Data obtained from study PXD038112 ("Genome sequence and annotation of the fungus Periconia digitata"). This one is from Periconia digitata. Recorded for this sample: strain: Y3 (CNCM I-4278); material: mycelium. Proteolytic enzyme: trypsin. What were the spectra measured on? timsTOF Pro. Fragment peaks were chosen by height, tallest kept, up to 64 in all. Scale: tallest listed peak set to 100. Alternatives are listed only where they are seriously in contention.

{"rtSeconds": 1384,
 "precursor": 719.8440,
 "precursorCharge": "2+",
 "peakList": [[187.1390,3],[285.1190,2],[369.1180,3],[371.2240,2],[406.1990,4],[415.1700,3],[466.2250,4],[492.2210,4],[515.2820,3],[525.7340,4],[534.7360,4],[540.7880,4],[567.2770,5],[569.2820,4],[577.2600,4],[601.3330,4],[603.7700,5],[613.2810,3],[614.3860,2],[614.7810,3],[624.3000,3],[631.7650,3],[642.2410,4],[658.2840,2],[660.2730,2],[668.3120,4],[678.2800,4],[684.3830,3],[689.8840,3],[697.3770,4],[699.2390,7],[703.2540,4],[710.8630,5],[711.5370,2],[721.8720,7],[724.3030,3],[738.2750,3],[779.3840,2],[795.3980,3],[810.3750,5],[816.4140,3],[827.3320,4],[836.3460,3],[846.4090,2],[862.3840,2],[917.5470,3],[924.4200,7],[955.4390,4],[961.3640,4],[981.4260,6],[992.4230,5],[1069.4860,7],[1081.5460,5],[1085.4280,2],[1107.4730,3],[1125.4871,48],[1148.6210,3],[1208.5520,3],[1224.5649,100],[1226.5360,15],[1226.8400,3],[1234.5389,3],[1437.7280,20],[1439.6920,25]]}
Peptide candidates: {"TIVGSGNWGTTMSK": "secure, 99%"}
PTMs: none | Chemical formula: C61H99N17O21S | Precursor error: -13.0 ppm | Intensity explained: 49% | Neutral mass: 1437.673 Da | Specificity: one end was not made by the enzyme | Order taken from the database: T1-I2, T11-K14
Peak annotations:
  1224.56 y12+
  1125.49 y11+
  924.42 y8+
  981.43 y9+
  810.38 y7+
  603.77 y12-H2O++
  567.28 y5+
  955.44 b10-H2O+
  466.23 y4+
  534.74 y10++
  525.73 y10-H2O++
  1107.47 y11-H2O+
  187.14 a2+
  624.30 y6+
  415.17 internal GNWG
  515.28 b6+
  371.22 b4+